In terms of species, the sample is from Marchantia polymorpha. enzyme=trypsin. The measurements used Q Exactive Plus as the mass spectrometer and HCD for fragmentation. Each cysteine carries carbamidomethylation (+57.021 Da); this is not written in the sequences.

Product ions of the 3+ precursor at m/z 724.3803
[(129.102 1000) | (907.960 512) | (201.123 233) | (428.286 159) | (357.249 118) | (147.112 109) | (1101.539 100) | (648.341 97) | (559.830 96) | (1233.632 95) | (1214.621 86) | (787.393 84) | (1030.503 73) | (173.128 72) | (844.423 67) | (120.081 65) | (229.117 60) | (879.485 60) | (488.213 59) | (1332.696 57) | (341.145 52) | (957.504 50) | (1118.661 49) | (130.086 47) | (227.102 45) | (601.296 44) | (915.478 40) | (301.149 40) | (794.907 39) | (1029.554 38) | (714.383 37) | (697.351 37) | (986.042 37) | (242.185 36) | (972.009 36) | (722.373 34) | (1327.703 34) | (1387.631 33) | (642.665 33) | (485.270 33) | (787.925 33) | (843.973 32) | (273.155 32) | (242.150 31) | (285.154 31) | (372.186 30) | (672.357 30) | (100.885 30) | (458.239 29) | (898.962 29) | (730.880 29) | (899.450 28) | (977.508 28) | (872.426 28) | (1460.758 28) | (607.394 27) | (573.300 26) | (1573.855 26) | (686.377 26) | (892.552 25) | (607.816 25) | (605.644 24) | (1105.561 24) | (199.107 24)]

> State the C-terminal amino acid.
Lysine, written K.

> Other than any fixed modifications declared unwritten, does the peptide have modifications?
No reportable modification.

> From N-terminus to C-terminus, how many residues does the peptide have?
Its length is 19 residues.

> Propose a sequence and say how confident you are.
{"DLKPENFLLADKDEDAPLK": "99%"}

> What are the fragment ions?
147.112 → y(1)
357.249 → y(3)
428.286 → y(4)
672.357 → y(6)
915.478 → y(8)
458.239 → y(8) 2+
1030.503 → y(9)
1101.539 → y(10)
1214.621 → y(11)
607.816 → y(11) 2+
1327.703 → y(12)
794.907 → y(14) 2+
605.644 → y(16) 3+
972.009 → y(17) 2+
648.341 → y(17) 3+
229.117 → b(2)
697.351 → b(6)
844.423 → b(7)
957.504 → b(8)
872.426 → b(15) 2+
129.102 → y(1)-H2O
130.086 → y(1)-NH3
242.185 → y(2)-H2O
898.962 → y(16)-H2O 2+
899.450 → y(16)-NH3 2+
201.123 → a(2)
199.107 → internal PE-CO
227.102 → internal PE
341.145 → internal PEN
488.213 → internal PENF
601.296 → internal PENFL
714.383 → internal PENFLL
120.081 → imm. F
Probable second peptide in the scan: LSGGVAIIQVGAQTETELKEK, charge 3, m/z 724.40; its peaks: b(6) 485.270, y(8) 977.508, y(11) 1233.632, y(12) 1332.696, y(13) 1460.758